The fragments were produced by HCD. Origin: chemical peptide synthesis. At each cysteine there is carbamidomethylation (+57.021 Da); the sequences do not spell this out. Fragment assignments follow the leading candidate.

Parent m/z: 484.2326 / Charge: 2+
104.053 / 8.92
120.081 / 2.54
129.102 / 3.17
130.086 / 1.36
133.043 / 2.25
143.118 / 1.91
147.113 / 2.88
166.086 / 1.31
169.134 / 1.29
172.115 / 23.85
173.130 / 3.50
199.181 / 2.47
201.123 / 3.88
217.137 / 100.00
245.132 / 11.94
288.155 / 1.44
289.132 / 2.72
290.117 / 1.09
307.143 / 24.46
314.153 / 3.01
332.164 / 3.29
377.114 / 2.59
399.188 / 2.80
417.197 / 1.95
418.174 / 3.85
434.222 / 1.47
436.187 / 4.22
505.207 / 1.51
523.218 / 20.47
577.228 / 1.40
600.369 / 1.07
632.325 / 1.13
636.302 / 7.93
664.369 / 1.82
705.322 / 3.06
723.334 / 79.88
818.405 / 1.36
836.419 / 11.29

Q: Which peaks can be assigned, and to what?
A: 147.113 y1; 307.143 y2; 436.187 y3; 523.218 y4; 636.302 y5; 723.334 y6; 836.419 y7; 245.132 b2; 332.164 b3; 129.102 y1-H2O; 130.086 y1-NH3; 289.132 y2-H2O; 290.117 y2-NH3; 418.174 y3-H2O; 505.207 y4-H2O; 705.322 y6-H2O; 818.405 y7-H2O; 314.153 b3-H2O; 217.137 a2; 173.130 internal-IS-CO; 201.123 internal-IS; 288.155 internal-SLS; 377.114 internal-SEC; 417.197 internal-SLSE; 104.053 imm M; 133.043 imm C(cam)

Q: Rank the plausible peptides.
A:
  MISLSECK: 99%

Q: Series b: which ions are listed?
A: b2 and b3.

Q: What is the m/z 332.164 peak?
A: m/z 332.164 is labelled b3, which refers to the first 3 residues (MIS), charge 1+.

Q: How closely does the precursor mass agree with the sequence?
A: m/z (calc) = 484.2330; error = -0.8 ppm.